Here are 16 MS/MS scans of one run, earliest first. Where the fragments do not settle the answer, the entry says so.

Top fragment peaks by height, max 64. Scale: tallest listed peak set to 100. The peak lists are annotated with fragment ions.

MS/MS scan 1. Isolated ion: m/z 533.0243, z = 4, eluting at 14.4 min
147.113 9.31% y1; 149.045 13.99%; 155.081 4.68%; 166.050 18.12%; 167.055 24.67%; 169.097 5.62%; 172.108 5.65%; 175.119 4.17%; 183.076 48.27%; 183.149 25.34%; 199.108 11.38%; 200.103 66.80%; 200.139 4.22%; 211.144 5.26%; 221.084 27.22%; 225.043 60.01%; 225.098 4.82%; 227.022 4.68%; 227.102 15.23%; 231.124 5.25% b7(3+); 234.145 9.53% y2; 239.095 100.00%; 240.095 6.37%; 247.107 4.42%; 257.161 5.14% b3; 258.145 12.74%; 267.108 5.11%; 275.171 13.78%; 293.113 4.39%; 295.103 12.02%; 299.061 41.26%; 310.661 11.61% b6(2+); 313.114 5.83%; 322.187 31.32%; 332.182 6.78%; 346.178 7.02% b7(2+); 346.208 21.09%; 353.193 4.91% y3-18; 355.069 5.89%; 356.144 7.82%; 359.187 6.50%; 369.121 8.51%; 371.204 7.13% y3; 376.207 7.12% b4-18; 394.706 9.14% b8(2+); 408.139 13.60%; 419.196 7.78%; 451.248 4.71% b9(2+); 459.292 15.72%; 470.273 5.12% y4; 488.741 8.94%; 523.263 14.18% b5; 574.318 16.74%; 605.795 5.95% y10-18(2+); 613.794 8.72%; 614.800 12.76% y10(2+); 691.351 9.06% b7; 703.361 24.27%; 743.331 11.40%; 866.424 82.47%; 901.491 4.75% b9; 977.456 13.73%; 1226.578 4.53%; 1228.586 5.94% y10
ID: GAKHEPAPIPEEGKW[Dioxidation]VHSK
Match probability: 0.35

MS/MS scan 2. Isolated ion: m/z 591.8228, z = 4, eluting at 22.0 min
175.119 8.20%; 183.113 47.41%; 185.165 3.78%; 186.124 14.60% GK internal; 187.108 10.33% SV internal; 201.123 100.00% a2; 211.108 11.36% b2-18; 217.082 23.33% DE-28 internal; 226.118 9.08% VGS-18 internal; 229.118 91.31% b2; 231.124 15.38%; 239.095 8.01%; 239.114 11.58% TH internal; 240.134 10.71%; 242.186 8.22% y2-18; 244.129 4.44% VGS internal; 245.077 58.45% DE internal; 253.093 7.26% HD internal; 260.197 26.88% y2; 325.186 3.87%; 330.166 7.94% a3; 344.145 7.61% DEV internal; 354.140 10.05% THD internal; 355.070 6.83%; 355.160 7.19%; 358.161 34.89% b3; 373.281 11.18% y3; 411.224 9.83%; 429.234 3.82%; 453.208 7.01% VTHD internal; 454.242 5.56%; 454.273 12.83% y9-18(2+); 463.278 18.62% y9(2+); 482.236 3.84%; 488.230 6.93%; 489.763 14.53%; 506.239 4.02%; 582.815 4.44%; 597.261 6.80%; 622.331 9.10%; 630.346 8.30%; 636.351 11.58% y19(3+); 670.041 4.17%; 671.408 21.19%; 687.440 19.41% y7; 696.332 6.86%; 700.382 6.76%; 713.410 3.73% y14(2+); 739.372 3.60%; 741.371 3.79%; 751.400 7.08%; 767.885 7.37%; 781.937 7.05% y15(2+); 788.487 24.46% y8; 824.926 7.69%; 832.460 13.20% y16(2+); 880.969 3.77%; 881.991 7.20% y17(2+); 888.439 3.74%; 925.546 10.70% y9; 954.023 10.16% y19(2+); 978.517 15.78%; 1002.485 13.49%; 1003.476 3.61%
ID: LDEVGSVTHDVTGKHTGASVLLK selected as M+1
Match probability: 0.99

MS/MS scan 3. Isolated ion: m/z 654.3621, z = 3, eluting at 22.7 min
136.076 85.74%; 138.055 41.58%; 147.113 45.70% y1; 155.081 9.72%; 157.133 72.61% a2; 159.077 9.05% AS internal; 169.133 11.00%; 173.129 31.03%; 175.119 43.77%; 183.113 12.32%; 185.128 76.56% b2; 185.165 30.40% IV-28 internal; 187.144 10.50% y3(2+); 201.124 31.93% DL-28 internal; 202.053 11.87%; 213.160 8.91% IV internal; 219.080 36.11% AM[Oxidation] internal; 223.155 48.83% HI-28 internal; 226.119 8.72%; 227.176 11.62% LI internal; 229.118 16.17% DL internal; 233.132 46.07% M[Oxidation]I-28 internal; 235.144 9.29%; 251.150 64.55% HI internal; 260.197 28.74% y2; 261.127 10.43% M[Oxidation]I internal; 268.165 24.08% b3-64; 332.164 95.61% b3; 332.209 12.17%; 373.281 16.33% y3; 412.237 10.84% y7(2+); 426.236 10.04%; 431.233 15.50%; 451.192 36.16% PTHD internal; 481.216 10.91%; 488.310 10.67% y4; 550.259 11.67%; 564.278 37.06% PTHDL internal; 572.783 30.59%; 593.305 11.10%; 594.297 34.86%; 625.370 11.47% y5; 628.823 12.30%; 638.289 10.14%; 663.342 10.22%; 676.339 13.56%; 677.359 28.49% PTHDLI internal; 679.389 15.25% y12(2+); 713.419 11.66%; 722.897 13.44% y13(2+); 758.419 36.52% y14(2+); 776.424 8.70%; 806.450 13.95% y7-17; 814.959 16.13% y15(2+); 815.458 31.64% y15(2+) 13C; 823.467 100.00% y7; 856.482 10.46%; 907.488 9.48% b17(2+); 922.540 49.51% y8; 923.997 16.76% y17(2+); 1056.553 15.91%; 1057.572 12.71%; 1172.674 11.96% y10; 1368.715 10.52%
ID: IAM[Oxidation]IASQGHIVPTHDLIK selected as M+1
Match probability: 0.99

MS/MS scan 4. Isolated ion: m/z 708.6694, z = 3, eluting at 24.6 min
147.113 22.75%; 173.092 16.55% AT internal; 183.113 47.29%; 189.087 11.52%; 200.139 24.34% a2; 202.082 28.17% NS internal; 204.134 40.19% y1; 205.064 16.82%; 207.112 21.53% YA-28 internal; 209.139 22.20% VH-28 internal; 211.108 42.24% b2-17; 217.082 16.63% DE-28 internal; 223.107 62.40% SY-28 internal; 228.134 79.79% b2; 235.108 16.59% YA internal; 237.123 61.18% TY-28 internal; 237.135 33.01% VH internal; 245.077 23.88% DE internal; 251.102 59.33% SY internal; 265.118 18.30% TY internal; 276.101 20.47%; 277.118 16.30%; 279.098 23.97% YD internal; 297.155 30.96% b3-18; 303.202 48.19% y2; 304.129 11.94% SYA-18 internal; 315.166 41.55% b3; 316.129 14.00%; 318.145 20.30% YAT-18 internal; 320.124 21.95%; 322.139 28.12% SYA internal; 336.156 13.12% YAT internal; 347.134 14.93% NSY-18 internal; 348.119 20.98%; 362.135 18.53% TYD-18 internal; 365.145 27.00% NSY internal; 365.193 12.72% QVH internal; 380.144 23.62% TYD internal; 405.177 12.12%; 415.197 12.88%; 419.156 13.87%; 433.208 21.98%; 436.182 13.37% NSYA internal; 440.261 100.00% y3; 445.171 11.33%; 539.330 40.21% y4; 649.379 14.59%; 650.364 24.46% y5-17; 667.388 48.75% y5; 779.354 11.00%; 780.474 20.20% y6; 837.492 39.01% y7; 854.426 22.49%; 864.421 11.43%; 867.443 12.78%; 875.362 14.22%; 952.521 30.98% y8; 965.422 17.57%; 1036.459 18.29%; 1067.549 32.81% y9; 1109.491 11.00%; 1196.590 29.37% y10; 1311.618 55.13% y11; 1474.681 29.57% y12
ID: INSYATYDEDDGIQVHVK[Carbamidomethyl]
Match probability: 0.65
Other contenders: INSYATYDEDDGIQVH[Carbamidomethyl]VK (confidence 0.05)
The site of the modification is ambiguous.

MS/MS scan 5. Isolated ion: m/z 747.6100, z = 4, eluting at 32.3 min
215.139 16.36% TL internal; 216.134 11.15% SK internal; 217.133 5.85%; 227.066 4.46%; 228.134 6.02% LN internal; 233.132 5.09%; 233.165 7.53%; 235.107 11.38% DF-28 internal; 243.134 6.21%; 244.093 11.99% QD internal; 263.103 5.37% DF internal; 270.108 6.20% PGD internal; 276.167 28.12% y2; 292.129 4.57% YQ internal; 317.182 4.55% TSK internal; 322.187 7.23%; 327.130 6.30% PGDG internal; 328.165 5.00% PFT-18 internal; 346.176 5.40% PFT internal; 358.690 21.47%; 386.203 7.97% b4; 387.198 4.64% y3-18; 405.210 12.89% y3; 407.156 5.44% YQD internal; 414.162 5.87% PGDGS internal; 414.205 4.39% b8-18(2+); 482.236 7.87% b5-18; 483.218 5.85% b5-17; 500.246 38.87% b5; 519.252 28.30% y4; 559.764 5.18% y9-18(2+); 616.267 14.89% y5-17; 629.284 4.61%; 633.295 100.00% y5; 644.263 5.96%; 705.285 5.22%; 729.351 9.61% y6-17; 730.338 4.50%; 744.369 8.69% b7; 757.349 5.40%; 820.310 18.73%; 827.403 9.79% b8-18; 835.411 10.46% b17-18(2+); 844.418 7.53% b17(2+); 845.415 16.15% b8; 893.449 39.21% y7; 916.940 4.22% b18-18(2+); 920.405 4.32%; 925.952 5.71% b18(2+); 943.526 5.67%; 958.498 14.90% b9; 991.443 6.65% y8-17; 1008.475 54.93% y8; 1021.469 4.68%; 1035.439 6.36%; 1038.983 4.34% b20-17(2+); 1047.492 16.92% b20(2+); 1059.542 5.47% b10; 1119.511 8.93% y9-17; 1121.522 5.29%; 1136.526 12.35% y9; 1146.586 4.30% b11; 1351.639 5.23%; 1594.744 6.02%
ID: AEGKNPFTLTSKPGDGSYQDFLNNETR selected as M+1
Match probability: 0.99

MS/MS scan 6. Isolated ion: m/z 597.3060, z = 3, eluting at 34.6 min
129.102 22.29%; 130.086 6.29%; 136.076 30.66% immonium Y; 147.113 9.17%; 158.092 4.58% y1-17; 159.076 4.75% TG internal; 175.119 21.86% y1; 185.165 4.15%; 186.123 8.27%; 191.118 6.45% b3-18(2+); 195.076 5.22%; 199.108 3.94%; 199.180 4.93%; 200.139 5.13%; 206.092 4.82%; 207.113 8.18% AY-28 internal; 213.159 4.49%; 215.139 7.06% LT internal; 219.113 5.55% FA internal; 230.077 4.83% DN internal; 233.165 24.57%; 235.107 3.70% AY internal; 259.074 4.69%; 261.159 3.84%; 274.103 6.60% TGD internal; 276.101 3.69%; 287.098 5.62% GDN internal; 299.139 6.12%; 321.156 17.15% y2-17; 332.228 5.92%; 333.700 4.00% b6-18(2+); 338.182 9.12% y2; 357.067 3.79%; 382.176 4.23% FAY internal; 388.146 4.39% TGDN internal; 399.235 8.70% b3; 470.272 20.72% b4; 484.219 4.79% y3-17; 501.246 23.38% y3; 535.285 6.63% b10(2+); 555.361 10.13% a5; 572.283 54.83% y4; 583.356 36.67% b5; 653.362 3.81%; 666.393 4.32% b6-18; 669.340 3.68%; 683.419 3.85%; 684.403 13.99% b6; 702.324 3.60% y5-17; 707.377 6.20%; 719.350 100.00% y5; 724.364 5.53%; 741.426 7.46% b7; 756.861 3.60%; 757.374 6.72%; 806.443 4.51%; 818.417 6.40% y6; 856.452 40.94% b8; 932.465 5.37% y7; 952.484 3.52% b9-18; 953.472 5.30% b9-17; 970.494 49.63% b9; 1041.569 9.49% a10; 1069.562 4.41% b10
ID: RIEALTGDNVFAYYR selected as M+2
Match probability: 0.90

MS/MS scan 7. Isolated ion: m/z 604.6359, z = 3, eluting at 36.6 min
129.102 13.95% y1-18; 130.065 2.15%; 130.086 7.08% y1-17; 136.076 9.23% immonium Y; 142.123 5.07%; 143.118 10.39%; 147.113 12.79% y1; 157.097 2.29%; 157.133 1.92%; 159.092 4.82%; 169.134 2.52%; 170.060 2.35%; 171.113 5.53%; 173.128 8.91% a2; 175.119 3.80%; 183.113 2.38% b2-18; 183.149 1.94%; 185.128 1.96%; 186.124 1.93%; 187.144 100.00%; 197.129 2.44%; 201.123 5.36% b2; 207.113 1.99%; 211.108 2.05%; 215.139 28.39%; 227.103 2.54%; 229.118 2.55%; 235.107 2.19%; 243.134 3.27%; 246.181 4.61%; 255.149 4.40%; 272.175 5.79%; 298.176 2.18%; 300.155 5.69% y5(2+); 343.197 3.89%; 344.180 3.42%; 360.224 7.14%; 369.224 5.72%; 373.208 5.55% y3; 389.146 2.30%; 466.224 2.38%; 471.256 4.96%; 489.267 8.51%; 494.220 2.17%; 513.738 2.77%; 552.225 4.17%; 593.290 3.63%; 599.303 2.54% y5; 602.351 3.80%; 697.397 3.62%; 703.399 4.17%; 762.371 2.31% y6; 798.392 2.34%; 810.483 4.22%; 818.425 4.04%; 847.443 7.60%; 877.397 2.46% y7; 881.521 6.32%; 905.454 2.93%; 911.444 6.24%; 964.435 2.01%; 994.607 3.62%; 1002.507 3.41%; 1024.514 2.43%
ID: TVTVETFGVDYPEPEK selected as M+1
Match probability: 0.85

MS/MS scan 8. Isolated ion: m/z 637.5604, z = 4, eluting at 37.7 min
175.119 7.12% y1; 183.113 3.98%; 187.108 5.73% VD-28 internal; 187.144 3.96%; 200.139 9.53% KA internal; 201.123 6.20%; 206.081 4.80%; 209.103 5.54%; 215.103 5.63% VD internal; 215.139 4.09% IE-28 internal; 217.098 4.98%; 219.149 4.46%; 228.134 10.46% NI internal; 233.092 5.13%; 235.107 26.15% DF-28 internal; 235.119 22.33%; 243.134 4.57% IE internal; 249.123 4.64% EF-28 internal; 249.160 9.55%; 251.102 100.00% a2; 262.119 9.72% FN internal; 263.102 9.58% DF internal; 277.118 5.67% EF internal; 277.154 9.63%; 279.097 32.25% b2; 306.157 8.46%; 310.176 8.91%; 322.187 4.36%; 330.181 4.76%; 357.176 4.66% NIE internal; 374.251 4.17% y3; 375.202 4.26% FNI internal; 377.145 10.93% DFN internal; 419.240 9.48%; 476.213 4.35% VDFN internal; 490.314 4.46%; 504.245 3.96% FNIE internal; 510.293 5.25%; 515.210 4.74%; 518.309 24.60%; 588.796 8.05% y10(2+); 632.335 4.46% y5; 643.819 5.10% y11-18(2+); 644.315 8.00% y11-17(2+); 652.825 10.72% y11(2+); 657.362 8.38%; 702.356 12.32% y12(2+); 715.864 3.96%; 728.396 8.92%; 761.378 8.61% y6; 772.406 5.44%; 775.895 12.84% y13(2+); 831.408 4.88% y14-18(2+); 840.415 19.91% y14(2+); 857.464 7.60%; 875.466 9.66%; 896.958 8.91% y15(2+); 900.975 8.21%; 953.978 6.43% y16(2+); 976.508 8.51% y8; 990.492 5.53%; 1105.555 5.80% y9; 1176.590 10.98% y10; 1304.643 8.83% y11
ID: DYVDFNIEFVQAESKEEEKAR selected as M+1
Match probability: 0.99

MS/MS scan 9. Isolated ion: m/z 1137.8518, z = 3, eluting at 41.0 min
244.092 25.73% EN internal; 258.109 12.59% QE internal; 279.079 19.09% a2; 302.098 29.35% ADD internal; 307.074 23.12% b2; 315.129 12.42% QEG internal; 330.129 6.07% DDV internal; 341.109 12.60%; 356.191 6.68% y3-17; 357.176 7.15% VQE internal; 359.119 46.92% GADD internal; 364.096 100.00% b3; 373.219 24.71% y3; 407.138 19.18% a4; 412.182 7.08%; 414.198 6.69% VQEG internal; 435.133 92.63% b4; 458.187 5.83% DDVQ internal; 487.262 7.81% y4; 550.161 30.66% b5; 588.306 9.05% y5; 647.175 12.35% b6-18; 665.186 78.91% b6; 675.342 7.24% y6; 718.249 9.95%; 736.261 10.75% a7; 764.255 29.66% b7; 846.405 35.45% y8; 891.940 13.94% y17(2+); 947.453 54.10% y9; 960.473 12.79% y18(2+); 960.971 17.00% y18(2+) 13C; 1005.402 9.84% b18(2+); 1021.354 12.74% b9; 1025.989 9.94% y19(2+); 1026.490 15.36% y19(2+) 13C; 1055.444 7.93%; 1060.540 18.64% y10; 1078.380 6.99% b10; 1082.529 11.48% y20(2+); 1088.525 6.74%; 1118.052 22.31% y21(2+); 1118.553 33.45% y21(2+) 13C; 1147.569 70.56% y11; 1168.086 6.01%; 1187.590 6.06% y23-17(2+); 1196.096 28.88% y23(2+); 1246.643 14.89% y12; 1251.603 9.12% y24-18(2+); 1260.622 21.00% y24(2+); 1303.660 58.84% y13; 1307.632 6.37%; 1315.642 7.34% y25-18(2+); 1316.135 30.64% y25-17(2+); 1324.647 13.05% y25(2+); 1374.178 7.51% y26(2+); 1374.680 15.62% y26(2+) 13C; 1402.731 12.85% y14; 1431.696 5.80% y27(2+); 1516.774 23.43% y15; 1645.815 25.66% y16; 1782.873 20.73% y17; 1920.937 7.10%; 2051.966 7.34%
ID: C[Pyro-carbamidomethyl]YGADDVQEGVAIMHHENVGVSITGNSTNPTR
Match probability: 0.75

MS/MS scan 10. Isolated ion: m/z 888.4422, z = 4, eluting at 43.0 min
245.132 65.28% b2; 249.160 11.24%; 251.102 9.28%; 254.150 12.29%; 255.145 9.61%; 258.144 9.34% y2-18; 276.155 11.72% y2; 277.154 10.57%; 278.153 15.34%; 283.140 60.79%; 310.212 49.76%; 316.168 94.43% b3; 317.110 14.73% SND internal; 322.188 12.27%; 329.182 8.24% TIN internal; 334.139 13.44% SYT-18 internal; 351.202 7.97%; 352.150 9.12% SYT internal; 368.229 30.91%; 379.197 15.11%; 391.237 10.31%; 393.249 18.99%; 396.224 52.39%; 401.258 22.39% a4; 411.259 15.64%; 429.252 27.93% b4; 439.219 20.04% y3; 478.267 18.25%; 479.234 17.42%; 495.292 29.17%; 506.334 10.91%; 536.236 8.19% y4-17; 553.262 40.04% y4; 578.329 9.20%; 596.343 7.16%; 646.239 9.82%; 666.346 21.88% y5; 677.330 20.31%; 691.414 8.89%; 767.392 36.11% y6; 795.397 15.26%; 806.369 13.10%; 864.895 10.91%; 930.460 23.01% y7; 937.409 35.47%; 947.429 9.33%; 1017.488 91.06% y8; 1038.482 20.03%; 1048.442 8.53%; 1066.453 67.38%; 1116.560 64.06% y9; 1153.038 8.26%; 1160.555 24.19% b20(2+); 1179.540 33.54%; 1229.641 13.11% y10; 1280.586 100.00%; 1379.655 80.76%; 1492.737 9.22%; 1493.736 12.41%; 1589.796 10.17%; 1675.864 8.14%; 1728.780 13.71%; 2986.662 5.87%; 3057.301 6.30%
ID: MLAIYPDEKHYLTVNNTSNDIVSYTINYEK selected as M+2
Match probability: 0.85

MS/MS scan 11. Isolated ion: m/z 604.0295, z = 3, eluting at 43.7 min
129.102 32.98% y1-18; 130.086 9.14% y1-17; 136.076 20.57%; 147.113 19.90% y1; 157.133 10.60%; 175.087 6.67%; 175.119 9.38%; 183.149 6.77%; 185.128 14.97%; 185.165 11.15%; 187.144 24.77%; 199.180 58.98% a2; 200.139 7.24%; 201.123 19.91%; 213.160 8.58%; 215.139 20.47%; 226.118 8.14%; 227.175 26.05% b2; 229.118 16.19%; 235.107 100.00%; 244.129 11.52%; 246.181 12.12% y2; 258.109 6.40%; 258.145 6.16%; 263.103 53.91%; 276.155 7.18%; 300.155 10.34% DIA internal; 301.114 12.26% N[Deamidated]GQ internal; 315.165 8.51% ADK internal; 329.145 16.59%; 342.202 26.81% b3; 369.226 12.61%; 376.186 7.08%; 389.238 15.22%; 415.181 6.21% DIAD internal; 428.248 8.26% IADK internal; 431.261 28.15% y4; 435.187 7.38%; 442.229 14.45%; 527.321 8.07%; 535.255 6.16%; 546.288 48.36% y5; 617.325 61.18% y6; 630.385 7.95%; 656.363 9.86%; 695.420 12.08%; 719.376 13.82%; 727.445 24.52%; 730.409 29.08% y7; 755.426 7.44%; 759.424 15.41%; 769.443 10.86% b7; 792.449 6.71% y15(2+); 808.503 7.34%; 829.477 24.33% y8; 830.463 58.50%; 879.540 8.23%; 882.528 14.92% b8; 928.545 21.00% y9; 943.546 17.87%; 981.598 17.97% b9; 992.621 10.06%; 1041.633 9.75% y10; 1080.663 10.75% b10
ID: ILDIADKIVVIAN[Deamidated]GQVK
Match probability: 0.99
Mass error: +3.0 ppm

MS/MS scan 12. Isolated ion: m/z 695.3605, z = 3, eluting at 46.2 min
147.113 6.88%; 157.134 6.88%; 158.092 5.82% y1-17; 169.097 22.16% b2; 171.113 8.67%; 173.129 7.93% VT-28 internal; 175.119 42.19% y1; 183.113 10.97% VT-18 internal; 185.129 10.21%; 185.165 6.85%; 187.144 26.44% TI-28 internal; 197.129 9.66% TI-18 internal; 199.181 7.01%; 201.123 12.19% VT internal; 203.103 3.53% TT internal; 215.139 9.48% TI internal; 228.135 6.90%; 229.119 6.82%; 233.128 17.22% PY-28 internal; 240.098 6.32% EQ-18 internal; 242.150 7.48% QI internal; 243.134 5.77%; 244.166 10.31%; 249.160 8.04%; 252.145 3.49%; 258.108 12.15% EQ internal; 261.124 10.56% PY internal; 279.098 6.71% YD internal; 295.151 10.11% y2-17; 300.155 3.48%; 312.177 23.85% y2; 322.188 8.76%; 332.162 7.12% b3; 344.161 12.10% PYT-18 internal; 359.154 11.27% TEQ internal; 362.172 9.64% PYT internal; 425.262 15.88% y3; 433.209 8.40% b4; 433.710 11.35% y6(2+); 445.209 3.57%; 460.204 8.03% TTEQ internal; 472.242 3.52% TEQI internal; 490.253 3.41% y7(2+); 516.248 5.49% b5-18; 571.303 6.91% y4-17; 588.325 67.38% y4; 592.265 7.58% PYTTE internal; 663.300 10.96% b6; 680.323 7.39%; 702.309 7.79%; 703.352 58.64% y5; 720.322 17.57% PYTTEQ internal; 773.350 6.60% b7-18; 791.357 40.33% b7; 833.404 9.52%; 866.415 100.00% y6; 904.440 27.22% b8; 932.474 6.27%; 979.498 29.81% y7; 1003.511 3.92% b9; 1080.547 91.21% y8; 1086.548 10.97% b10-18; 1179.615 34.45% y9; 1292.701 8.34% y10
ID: APYTTEQIVTIYDYLHR selected as M+1
Match probability: 0.98

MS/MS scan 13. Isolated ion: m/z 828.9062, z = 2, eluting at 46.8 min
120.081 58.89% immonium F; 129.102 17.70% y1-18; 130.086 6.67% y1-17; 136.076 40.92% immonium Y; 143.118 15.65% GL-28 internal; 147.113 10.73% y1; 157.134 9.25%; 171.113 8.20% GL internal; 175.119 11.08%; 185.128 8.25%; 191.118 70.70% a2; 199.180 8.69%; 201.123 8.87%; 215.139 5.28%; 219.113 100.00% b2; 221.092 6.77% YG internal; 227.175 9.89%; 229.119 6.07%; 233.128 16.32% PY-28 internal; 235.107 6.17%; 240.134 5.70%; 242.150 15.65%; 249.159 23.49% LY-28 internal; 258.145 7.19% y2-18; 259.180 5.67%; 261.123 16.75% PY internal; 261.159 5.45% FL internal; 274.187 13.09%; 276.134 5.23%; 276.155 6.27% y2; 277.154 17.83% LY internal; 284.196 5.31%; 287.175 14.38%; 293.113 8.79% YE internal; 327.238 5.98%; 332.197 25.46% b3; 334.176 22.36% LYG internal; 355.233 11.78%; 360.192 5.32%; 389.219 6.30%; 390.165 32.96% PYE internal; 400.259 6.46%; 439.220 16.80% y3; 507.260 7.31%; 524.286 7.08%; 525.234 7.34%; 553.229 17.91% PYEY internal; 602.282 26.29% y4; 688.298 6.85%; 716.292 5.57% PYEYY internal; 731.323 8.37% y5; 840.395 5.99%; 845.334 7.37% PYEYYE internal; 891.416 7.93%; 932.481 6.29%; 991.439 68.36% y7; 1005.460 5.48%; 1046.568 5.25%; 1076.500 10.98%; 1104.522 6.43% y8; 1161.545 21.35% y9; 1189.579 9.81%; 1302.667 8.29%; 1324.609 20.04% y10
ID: AFLYGLPYEYYEK selected as M+1
Match probability: 0.99

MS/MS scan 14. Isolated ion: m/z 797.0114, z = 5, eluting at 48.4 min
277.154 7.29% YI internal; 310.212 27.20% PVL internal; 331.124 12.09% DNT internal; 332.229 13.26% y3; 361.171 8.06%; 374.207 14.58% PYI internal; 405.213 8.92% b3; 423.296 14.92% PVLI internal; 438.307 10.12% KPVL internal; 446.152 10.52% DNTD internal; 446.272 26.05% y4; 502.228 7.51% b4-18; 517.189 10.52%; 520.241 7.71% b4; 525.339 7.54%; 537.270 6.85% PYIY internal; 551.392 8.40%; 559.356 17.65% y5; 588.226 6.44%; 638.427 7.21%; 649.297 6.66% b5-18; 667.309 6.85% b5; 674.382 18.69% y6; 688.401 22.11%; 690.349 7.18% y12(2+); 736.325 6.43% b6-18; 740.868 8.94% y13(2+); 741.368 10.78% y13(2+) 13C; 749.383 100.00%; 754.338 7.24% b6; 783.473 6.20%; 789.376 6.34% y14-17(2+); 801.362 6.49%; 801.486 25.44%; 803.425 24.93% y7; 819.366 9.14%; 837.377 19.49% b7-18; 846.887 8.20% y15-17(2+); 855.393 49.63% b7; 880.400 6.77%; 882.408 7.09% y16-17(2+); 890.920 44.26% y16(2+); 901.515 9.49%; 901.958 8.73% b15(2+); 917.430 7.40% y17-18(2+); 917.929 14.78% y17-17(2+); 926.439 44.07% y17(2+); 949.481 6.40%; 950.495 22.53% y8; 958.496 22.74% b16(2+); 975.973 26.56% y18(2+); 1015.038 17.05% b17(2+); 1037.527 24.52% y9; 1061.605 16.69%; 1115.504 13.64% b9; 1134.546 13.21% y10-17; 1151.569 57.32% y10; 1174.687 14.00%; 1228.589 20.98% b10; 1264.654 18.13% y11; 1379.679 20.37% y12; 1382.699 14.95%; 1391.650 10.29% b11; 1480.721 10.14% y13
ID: EKFDFSTPYIYSKPVLIVAADNTDINSFEDINGKK selected as M+2
Match probability: 0.99

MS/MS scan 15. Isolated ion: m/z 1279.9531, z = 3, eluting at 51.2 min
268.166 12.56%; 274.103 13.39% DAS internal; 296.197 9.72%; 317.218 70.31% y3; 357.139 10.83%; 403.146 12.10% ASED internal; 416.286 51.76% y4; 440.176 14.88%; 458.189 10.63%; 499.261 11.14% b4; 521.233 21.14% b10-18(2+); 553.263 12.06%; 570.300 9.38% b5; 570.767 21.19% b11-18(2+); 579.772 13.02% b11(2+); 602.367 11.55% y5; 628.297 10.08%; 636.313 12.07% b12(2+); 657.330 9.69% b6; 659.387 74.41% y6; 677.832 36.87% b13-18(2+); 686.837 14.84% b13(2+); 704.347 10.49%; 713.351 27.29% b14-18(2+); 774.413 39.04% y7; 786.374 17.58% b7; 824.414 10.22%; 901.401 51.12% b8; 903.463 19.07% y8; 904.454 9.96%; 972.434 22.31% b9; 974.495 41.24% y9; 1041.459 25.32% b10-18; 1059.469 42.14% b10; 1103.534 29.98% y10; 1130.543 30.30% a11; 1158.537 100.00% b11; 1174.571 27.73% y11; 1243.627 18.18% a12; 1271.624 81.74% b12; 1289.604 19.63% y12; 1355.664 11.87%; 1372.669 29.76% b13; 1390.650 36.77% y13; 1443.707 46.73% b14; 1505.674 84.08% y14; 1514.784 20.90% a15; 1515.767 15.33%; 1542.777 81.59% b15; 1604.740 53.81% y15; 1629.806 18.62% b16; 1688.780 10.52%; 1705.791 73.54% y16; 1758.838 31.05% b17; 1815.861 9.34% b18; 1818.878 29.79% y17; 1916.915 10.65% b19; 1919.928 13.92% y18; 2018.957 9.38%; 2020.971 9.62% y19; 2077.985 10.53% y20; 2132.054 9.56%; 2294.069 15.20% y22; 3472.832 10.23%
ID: VRNEASEDASVITAVSEGTTLTVDTDAEAEDGWVAVK selected as M+2
Match probability: 0.99

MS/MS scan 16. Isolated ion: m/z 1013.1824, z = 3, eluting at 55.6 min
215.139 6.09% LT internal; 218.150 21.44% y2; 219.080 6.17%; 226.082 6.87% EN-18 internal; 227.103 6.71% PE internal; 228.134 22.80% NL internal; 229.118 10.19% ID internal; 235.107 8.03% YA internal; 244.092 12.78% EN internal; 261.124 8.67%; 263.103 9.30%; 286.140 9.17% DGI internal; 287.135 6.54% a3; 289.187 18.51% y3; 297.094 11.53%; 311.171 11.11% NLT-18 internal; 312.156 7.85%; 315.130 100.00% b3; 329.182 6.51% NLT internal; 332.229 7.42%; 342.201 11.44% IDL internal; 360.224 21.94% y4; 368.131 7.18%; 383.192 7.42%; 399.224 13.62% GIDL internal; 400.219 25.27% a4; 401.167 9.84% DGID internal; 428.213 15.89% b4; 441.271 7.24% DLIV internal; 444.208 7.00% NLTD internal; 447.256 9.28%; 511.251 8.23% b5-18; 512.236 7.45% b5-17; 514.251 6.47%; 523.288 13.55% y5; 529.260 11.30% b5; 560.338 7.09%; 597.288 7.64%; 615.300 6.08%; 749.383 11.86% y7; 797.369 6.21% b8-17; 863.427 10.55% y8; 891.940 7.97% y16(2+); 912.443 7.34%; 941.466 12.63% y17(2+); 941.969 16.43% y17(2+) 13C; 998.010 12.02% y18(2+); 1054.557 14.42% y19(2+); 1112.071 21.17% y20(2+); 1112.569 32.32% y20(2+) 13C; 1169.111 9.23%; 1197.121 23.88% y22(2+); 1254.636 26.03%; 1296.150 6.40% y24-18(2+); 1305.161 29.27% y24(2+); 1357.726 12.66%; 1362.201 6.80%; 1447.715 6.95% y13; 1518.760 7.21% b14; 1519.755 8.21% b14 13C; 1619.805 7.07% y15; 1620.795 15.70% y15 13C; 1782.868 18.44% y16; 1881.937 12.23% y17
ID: AENLTDGIDLIVYTAAIREDNPEYAAAK selected as M+1
Match probability: 0.99

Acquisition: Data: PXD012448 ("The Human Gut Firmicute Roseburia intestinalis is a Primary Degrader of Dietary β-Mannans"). Sampled organism(s): Roseburia intestinalis L1-82. Mid-exponential cultures; bead-beating lysis, TCA precipitation, SDS-PAGE cut into five slices, in-gel tryptic digestion, C18 ZipTip desalting; nanoLC-MS/MS on Q Exactive; MaxQuant label-free quantification. Sample conditions: strain: L1-82; genome: PRJNA30005; medium: YCFA with 0.5% acetylated galactoglucomannan; time: mid-exponential phase. Enzyme: trypsin. Which instrument and fragmentation? Q Exactive and HCD.